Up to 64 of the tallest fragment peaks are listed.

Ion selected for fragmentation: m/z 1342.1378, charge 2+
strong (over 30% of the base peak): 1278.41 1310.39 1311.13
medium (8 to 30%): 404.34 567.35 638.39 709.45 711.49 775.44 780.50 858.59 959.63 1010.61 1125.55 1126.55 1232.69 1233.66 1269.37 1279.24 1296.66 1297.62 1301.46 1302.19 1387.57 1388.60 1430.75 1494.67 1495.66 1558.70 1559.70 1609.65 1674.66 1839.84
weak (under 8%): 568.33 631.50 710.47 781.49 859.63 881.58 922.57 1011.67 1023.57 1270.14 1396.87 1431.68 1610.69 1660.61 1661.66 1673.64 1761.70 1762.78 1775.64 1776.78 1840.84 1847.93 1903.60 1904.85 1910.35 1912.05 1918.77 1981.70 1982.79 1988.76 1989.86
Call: [+304.2054]-VYAAATEDM[+15.9949]DC[+57.0215]LTFGSPVLM[+15.9949]R
Reliability: 99%
Could also be: -
PTMs: an iTRAQ 8-plex tag on the N-terminus, oxidation on M9, carbamidomethylation on C11 and oxidation on M20 | Monoisotopic mass: 2682.2646 Da | Error: -1.3 ppm | Matched intensity: 37% | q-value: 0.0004 | Stretches of unproven order: M9-D10, C11-L12, G15-S16, P17-R21
Matched peaks: 631.50 = y5+, 775.44 = y7+, 922.57 = y8+, 1023.57 = y9+, 1296.66 = y11+, 1558.70 = y13+, 1673.64 = y14+, 404.34 = b1+, 567.35 = b2+, 638.39 = b3+, 709.45 = b4+, 780.50 = b5+, 881.58 = b6+, 1010.61 = b7+, 1125.55 = b8+, 1387.57 = b10+, 1761.70 = b13+, 568.33 = b2+ isotope, 710.47 = b4+ isotope, 781.49 = b5+ isotope, 1011.67 = b7+ isotope, 1126.55 = b8+ isotope, 1297.62 = y11+ isotope, 1388.60 = b10+ isotope, 1559.70 = y13+ isotope, 1674.66 = y14+ isotope, 1762.78 = b13+ isotope

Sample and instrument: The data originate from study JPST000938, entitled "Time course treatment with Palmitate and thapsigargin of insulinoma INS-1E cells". Source organism: Rattus rattus. Recorded for this sample: material: INS-1E insulinoma cells; strain: INS-1E. Peptides were generated by digestion with trypsin. The peptide ions were fragmented by CID; the mass spectrometer was LTQ Orbitrap Velos. MS2 resolution: low (0.5 m/z tolerance).